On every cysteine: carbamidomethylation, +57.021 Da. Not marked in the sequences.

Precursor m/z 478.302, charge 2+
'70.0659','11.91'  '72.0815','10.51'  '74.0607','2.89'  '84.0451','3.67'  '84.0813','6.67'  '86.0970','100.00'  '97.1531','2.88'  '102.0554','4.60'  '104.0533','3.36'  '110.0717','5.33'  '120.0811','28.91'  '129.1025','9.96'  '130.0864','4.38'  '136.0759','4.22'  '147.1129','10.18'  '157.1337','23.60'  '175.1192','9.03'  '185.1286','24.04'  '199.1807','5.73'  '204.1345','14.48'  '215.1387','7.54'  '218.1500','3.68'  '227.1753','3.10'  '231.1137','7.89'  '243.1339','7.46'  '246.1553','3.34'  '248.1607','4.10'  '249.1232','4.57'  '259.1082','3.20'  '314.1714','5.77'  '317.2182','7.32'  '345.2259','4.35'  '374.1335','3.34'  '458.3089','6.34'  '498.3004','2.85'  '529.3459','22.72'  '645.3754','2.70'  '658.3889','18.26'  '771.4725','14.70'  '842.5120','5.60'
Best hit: LALEALVAR
Confidence: almost certain
Lower-ranked matches: nothing close
Theoretical neutral mass: 954.5862 Da; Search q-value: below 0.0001; Taxon: Mus musculus; Measured neutral mass: 954.589 Da
What each peak is:
72.0815 → Imm-V
84.0451 → Imm-E-H2O
86.0970 → Imm-L/I
102.0554 → Imm-E
157.1337 → a(2)
175.1192 → y(1)
185.1286 → b(2)
215.1387 → internal LE-CO
243.1339 → internal LE
246.1553 → y(2)
314.1714 → internal ALE
345.2259 → y(3)
458.3089 → y(4)
529.3459 → y(5)
658.3889 → y(6)
771.4725 → y(7)
842.5120 → y(8)

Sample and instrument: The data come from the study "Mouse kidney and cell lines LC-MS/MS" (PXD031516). Sample source (organism): Mus musculus. The peptides come from proteins digested with trypsin. The peptide ions were fragmented by HCD.